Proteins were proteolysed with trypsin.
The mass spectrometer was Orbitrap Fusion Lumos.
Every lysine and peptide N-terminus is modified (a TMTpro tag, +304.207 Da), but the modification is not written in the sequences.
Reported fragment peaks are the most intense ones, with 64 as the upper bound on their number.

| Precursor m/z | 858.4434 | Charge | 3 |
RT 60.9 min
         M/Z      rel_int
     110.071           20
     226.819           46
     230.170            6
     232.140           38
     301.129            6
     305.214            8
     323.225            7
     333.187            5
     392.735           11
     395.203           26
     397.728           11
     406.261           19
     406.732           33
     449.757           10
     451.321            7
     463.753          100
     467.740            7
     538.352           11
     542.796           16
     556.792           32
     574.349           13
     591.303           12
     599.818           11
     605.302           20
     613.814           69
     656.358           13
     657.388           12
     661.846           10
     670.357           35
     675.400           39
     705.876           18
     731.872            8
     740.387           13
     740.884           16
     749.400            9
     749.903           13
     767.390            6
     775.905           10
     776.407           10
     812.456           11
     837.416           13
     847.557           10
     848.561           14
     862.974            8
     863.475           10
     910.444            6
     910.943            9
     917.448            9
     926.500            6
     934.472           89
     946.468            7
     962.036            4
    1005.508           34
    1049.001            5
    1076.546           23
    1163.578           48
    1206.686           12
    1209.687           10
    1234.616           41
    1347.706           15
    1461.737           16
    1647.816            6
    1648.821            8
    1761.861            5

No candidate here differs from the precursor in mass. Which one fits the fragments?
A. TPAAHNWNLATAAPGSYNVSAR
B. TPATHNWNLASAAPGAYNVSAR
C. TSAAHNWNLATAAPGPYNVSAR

(B)
The matched b and y ions number 3 for A, 23 for B and 3 for C.

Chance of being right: 0.99
Identified fragments:
- 110.07: Imm-H
- 301.13: NW internal
- 305.21: whole tag
- 333.19: y3+
- 397.73: b5-H2O++
- 406.26: b1+
- 406.73: b5++
- 463.75: b6++
- 467.74: y9++
- 556.79: b7++
- 574.35: b3+
- 605.30: b8-NH3++
- 613.81: b8++
- 657.39: b4-H2O+
- 661.85: b9-NH3++
- 670.36: b9++
- 675.40: b4+
- 705.88: b10++
- 740.39: b11-H2O++
- 740.88: b11-NH3++
- 775.91: b12-H2O++
- 776.41: b12-H2O++ 13C
- 812.46: b5+
- 837.42: y8+
- 917.45: y9-NH3+
- 926.50: b6+
- 934.47: y9+
- 1005.51: y10+
- 1076.55: y11+
- 1163.58: y12+
- 1234.62: y13+
- 1347.71: y14+
- 1461.74: y15+
- 1647.82: y16+
- 1648.82: y16+ 13C
- 1761.86: y17+